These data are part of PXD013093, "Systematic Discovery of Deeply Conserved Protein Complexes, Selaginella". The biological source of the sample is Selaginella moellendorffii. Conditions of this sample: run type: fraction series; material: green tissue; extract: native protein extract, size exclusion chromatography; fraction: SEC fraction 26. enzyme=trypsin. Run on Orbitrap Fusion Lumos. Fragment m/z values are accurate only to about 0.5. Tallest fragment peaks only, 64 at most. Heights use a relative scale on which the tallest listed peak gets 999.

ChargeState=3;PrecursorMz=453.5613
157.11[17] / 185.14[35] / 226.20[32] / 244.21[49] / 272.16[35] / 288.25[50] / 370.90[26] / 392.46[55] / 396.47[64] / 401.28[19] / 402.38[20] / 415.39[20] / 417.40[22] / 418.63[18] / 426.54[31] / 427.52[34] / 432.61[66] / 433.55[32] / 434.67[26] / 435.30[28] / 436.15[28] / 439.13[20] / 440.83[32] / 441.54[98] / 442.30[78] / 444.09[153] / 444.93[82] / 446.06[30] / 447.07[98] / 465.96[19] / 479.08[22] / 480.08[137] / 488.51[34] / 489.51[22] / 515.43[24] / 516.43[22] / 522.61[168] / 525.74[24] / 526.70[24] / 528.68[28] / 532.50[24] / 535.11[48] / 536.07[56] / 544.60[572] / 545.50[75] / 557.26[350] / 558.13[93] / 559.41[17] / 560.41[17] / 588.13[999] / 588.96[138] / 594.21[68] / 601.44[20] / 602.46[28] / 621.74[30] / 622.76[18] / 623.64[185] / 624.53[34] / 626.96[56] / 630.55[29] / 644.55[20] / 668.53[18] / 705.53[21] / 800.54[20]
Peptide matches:
#1 DGVEAFVHTDIR (99%)
Molecular formula: C59H91N17O20
Calculated monoisotopic mass: 1357.6626 Da
Matched intensity: 20%
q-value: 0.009
Observed mass: 1357.662 Da
Peak labels:
b(3): 272.16
y(2): 288.25
y(6)^2: 370.90
y(7)^2 or a(5): 444.09
y(8)^2: 480.08
y(9)^2: 544.60